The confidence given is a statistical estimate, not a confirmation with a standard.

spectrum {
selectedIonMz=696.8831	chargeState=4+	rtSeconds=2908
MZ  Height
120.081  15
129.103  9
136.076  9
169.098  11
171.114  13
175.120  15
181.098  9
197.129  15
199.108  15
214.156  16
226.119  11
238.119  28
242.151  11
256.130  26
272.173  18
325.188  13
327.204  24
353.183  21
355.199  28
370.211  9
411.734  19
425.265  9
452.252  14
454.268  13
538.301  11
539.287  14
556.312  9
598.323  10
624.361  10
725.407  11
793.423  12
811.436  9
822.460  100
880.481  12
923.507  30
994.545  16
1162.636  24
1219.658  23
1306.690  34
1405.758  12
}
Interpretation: QLGAVSPGTLTPTGVVSGPAATPTAQHLR, very strong
Modified residues: none
Molecular formula: C121H202N36O39
Theoretical neutral mass: 2783.4930 Da
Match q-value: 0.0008
Protein: Transcriptional coactivator YAP1 (YAP1, P46937)
Protein positions: 133-161
Organism: Homo sapiens
Termini: one end was not made by the enzyme
Order not fixed by the main ion series: Q1-L2, G3-A4, V5-S6, P7-T9, L10-T11, P12-V15, P19-A20, A25-Q26, H27-L28
What each peak is: y1+ 175.120; y3+ 425.265; y5+ 624.361; y6+ 725.407; y7+ 822.460; y7++ 411.734; y8+ 923.507; y9+ 994.545; y11+ 1162.636; y12+ 1219.658; y13+ 1306.690; y14+ 1405.758; y18++ 880.481; b2+ 242.151; b4+ 370.211; b6+ 556.312; b9+ 811.436; b4-NH3+ 353.183; b5-NH3+ 452.252; b6-H2O+ 538.301; b6-NH3+ 539.287; b9-H2O+ 793.423; a2+ 214.156; int. PA 169.098; int. LG 171.114; int. TP-H2O 181.098; int. TP 199.108; int. GPA 226.119; int. PGT-H2O 238.119; int. PGT 256.130; int. AVSP 355.199; int. PTGVV 454.268

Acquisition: The biological source of the sample is Homo sapiens. The study maps YAP residues phosphorylated by the kinase TAK1. Flag-tagged YAP was immunoprecipitated from HEK293T cells co-transfected with HA-tagged wild-type TAK1 or a kinase-dead TAK1 mutant, and its phosphorylation sites were compared by LC-MS/MS. The sample: strain: HEK293T; material: cells; genotype: Flag-YAP with HA-TAK1 overexpression; extract: anti-Flag immunoprecipitate (YAP). The peptides come from proteins digested with trypsin. Instrument = LTQ Orbitrap Elite; fragmentation = HCD.